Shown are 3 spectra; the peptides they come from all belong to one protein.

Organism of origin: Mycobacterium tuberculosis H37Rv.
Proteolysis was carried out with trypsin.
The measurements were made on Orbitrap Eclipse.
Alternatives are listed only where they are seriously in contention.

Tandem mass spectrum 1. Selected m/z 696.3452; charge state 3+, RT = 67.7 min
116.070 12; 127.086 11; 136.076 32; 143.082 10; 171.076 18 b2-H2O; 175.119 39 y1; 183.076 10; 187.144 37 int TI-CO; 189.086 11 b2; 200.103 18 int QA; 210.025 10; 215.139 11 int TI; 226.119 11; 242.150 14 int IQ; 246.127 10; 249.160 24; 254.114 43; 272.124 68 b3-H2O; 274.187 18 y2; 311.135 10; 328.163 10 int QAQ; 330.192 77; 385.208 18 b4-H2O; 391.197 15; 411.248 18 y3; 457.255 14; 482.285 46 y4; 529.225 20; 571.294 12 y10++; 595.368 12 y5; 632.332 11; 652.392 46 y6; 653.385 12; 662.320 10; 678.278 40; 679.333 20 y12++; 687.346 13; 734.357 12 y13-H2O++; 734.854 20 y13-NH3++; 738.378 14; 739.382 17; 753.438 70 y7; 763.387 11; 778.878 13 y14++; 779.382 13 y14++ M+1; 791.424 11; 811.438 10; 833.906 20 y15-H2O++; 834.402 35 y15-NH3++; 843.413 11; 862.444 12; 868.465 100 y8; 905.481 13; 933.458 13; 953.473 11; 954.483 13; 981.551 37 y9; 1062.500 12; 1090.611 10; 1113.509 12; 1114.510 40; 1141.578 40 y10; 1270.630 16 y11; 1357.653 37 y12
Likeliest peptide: STTIQAQSEC[+57.0215]IDTGIAHVR - 99%

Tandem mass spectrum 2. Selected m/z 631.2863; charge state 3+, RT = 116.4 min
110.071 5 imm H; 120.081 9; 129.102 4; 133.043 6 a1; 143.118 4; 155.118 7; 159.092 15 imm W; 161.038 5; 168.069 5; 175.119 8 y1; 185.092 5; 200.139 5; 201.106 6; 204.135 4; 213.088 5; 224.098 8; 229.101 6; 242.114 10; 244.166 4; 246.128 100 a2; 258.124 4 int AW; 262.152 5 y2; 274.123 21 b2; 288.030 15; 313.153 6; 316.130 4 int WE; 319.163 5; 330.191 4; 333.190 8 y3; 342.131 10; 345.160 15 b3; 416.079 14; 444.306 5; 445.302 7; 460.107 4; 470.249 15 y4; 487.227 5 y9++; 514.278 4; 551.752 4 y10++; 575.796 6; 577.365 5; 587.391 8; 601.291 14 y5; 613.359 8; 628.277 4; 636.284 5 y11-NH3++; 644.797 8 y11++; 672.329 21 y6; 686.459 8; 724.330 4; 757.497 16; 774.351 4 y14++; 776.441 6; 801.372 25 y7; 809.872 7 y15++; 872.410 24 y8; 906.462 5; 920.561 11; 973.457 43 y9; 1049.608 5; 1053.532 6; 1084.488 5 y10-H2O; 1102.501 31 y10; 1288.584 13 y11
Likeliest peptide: C[+57.0215]IATSAWETAEAMHASR - 99%

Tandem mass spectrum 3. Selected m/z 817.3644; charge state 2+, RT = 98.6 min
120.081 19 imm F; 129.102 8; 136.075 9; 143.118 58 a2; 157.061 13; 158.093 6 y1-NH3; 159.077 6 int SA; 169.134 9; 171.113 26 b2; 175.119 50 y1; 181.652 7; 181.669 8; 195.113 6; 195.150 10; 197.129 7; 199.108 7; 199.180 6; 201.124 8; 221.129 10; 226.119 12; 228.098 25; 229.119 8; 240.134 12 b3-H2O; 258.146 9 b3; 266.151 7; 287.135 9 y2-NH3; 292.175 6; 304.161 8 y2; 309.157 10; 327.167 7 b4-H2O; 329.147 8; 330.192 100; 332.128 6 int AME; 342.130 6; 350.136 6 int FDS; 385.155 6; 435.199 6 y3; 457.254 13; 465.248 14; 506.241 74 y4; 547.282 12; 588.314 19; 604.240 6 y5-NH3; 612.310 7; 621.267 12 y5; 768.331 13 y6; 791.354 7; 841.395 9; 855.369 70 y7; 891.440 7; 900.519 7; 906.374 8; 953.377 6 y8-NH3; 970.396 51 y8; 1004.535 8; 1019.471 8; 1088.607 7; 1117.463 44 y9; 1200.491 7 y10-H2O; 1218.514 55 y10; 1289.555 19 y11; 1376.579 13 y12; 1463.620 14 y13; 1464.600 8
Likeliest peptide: AVSSATFDSFDAMER - 99%

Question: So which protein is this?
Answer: Uncharacterized protein Rv2557 (Rv2557, P9WLA5).

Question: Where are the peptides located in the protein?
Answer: STTIQAQSECIDTGIAHVR (23-41), CIATSAWETAEAMHASR (68-84), AVSSATFDSFDAMER (171-185).

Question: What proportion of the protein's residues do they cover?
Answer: The covered part amounts to 51 of 224 residues (23%).